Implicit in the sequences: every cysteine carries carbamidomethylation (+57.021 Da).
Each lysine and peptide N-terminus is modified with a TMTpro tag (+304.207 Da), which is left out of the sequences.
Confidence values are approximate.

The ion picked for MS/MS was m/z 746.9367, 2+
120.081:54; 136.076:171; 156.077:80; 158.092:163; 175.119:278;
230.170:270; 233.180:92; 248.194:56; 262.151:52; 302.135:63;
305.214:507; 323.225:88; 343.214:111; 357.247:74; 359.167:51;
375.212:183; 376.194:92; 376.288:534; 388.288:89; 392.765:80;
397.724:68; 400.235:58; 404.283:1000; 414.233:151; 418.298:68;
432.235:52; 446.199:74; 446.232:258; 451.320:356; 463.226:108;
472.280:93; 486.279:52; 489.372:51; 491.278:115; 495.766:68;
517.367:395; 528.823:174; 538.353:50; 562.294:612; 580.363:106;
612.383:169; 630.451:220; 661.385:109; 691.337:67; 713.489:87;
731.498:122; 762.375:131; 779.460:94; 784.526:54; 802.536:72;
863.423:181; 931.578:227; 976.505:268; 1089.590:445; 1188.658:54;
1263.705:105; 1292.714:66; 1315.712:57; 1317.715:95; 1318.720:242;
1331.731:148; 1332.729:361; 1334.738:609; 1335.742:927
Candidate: VILTAEVSGGSR
Confidence: 99%
PTMs: only the fixed ones
Elemental formula: C58[13C]7H114N16[15N]2O21
Calculated monoisotopic mass: 1491.8581 Da
Explained intensity: 49%
Cleavages seen: 10 of 11
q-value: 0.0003
Protein match: Sortilin (Sort1, O54861)
Position in protein: 180-191
Residues whose order the peaks leave open: none
Fragment annotation: y1-NH3 at 158.092, y1 at 175.119, y2 at 262.151, internal TAE at 302.135, intact tag at 305.214, y4-NH3 at 359.167, y4 at 376.194, a1 at 376.288, b1 at 404.283, y5-NH3 at 446.199, y5 at 463.226, a2 at 489.372, b2 at 517.367, y6 at 562.294, b3 at 630.451, y7 at 691.337, b4-H2O at 713.489, b4 at 731.498, y8 at 762.375, b5-H2O at 784.526, b5 at 802.536, y9 at 863.423, b6 at 931.578, y10 at 976.505, y11 at 1089.590

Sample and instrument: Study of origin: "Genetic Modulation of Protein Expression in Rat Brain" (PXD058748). Sample organism: Rattus norvegicus. Experimental condition: material: whole brain. The peptides come from proteins digested with trypsin. MS2 spectra: HCD, acquired on Orbitrap Fusion.